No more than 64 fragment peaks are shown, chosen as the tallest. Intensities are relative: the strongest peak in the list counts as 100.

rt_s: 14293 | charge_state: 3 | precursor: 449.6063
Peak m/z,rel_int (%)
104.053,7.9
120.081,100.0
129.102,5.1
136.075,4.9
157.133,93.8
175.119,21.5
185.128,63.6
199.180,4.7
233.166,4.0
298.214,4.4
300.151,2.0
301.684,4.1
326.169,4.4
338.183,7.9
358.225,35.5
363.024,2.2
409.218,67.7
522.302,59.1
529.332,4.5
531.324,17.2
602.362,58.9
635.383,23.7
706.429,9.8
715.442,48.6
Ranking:
  ALLETLALIAYR 50%
  ALLETIALIAYR 50%
These differ only by I and L, which have the same mass.
Measured neutral mass: 1345.797 Da
Annotated peaks, assuming the first: imm(Y) = 136.075; a2 = 157.133; y1 = 175.119; b2 = 185.128; b3 = 298.214; y2 = 338.183; y3 = 409.218; y4 = 522.302; y5 = 635.383; y6 = 706.429

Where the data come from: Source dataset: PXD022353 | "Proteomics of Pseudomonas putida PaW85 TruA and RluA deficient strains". This sample is of Pseudomonas putida KT2440 origin. The sample: strain: PaW85 (KT2440 isogenic); material: whole cells; genotype: rluA deletion; medium: M9 glucose + casamino acids; time: mid-log phase. Proteolysis was carried out with trypsin. Analysis was carried out on LTQ Orbitrap XL.